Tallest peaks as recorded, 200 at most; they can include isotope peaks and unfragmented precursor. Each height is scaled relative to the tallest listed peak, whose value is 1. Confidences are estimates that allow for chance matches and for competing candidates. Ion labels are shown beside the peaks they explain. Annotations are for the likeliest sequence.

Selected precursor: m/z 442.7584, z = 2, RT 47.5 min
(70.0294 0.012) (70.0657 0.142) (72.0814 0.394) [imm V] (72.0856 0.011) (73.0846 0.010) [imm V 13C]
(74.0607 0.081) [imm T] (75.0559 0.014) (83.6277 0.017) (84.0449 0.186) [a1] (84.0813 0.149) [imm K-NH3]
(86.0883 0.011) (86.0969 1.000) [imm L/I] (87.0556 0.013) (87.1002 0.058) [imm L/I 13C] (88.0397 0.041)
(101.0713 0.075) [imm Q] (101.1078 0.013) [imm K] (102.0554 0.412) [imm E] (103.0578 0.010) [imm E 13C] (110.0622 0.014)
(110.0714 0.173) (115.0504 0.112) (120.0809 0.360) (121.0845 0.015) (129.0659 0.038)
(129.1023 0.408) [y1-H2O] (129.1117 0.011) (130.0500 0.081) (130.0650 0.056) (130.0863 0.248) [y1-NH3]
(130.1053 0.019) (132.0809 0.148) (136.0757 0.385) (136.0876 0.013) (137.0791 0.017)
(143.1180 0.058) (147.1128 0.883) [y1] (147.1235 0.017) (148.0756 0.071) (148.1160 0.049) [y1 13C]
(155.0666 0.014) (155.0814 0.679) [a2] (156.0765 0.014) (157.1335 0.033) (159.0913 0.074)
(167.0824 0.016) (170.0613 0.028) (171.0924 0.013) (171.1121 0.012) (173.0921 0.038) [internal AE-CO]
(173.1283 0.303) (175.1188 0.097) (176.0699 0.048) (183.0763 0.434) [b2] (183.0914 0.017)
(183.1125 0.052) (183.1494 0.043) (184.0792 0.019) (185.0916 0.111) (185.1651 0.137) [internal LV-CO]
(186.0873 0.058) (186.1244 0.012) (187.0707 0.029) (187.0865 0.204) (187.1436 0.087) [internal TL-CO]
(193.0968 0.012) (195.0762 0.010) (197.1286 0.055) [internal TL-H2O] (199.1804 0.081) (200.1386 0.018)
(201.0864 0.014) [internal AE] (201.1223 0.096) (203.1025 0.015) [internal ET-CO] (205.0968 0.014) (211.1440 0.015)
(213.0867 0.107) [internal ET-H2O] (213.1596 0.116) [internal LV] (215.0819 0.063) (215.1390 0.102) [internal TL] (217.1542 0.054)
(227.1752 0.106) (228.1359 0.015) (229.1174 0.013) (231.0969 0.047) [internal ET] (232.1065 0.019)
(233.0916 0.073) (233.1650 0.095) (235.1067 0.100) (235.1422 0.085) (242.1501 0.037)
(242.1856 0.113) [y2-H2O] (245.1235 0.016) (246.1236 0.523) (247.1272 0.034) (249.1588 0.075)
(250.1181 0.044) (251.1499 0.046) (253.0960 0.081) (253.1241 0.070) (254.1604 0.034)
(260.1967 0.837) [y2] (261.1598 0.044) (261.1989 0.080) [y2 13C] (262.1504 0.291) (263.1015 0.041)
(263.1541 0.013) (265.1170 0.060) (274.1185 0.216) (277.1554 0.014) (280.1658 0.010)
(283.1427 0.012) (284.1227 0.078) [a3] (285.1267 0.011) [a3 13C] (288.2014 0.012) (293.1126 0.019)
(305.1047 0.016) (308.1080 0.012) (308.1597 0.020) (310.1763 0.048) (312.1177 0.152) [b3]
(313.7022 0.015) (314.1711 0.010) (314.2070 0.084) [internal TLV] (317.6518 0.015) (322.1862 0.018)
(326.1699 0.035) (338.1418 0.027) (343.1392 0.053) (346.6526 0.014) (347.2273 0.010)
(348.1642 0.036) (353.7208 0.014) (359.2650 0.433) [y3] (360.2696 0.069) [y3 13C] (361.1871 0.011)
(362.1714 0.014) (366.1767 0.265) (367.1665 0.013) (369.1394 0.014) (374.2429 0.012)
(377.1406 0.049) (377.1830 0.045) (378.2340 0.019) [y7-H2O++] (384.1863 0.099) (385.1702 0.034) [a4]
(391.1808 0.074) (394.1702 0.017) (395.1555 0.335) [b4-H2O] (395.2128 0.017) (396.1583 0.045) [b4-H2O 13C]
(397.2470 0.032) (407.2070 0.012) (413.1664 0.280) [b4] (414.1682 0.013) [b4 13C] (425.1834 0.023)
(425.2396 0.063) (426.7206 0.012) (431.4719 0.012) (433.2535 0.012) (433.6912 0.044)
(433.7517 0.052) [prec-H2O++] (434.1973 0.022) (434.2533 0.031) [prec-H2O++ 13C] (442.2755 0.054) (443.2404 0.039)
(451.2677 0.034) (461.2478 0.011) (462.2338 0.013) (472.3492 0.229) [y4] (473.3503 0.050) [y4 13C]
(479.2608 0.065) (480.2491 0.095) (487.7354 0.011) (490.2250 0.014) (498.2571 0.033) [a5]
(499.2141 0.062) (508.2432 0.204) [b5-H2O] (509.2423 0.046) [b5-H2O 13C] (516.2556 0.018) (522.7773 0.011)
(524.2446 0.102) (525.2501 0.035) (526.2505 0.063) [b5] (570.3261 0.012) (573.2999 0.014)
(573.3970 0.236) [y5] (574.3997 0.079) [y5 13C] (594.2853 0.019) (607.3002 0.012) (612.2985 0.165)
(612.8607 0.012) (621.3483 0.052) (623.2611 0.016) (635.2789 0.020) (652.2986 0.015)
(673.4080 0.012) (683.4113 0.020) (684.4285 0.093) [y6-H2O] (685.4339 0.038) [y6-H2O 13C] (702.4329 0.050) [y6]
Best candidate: [-17.0265]-QAETLVLK
Probability correct: 0.99
Other candidates: nothing close
Formula: C40H69N9O13
Precursor mass error: +0.9 ppm
Cleavages seen: 6 of 7
Order not shown by the fragments: Q1-A2

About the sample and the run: Sample source (organism): Psylliodes chrysocephalus. Recorded for this sample: material: whole body, adult females (pool of 4). Proteolysis was carried out with trypsin. MS/MS on Q Exactive, fragmentation by HCD.